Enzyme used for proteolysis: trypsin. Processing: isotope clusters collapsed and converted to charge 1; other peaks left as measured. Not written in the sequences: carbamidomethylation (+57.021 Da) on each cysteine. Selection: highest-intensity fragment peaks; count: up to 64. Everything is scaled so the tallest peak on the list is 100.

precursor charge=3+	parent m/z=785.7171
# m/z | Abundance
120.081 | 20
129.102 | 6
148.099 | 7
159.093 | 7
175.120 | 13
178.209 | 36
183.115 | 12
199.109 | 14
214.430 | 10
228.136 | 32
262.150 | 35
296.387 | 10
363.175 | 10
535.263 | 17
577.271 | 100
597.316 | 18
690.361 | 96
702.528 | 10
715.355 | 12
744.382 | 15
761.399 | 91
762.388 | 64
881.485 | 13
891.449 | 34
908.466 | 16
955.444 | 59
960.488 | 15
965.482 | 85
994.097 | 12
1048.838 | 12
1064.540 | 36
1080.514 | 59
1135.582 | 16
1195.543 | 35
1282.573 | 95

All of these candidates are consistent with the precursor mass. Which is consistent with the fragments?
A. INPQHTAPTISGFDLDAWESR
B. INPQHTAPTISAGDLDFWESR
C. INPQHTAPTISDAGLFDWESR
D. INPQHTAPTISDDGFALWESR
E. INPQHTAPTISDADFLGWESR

The answer is D, INPQHTAPTISDDGFALWESR. The counts of b and y ions that match are 8 for A, 8 for B, 9 for C, 13 for D and 9 for E.

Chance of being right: 99%
Peak annotations: 120.081 is F immonium; 159.093 is W immonium; 175.120 is y1; 199.109 is internal-PT; 228.136 is b2; 262.150 is y2; 535.263 is internal-PQHTA; 577.271 is y4; 690.361 is y5; 744.382 is b7-H2O; 761.399 is y6; 762.388 is b7; 891.449 is y7-NH3; 908.466 is y7; 960.488 is b9; 965.482 is y8; 1080.514 is y9; 1195.543 is y10; 1282.573 is y11